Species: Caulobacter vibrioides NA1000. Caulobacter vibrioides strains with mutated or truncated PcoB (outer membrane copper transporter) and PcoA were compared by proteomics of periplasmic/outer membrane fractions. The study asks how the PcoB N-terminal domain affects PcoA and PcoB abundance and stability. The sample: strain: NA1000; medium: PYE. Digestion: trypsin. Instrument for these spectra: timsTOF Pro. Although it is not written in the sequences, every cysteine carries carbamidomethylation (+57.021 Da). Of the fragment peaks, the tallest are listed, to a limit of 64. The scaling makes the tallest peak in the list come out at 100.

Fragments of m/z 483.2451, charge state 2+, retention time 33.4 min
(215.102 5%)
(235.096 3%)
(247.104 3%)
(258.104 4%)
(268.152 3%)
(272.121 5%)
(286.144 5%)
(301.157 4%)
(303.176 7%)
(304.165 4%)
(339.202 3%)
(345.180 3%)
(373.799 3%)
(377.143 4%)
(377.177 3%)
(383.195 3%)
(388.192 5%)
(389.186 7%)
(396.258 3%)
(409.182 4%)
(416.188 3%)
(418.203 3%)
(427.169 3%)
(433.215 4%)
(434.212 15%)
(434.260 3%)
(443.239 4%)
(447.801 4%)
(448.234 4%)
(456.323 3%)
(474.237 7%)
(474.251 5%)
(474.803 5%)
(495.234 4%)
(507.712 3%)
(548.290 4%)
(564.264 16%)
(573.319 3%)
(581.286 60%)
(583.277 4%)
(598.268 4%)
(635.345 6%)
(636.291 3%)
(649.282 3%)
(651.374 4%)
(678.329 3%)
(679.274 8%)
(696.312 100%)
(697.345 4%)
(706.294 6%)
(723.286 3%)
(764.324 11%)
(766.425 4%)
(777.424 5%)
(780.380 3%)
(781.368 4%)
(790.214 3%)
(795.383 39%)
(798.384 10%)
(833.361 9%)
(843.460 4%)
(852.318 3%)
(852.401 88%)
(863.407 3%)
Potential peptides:
1. LGVDFMQR (0.99)
Modifications: none
Intensity explained: 61%
Backbone bonds with an ion: 6 of 7
Species: Caulobacter vibrioides
Observed mass: 964.476 Da
Interpreted peaks: 215.102 = int. VD, 272.121 = int. GVD, 303.176 = y2, 389.186 = y6-H2O(2+), 434.212 = y3, 474.237 = precursor-H2O(2+), 564.264 = y4-NH3, 581.286 = y4, 696.312 = y5, 795.383 = y6, 852.401 = y7